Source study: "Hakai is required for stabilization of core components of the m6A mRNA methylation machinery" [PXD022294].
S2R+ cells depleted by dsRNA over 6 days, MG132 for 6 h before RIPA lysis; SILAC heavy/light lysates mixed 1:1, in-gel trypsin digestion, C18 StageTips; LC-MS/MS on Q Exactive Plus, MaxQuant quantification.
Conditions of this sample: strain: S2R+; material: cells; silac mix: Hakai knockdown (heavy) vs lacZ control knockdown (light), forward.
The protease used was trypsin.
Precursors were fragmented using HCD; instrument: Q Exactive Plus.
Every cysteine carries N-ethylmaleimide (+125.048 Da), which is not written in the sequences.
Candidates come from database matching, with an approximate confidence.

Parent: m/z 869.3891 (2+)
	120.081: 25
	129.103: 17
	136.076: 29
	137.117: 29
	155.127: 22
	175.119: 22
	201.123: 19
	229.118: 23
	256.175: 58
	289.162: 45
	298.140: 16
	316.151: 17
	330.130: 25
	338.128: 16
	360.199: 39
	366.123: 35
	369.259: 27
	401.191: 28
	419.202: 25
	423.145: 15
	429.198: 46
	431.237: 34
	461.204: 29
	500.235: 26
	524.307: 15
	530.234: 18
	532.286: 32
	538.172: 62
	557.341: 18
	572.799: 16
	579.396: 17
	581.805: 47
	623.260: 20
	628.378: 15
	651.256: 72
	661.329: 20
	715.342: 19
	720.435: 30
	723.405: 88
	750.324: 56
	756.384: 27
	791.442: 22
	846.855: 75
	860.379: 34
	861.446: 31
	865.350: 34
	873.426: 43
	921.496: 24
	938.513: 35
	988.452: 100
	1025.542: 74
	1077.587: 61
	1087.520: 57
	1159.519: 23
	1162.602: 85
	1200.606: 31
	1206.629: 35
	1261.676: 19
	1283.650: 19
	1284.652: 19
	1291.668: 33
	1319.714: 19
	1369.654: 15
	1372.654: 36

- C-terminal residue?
  Arginine, symbol R.

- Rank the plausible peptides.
  CHGDLVDCTLAAGGR [confident, 99%]

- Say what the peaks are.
  175.119 is y1, 289.162 is y3, 338.128 is a2, 360.199 is y4, 366.123 is b2, 423.145 is b3, 431.237 is y5, 538.172 is b4, 623.260 is a5, 651.256 is b5, 750.324 is b6, 860.379 is prec-H2O^2, 865.350 is b7, 873.426 is y8, 988.452 is y9, 1087.520 is y10, 1200.606 is y11, 1372.654 is y13

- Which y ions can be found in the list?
  y1, y3, y4, y5, y8, y9, y10, y11 and y13.

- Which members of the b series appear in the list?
  b2, b3, b4, b5, b6 and b7.

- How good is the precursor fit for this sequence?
  Since the calculated m/z is 869.3878, the error works out to +1.5 ppm.

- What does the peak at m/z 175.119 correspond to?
  The peak at m/z 175.119 is assigned to y1, which represents the last residue (R), charge 1+.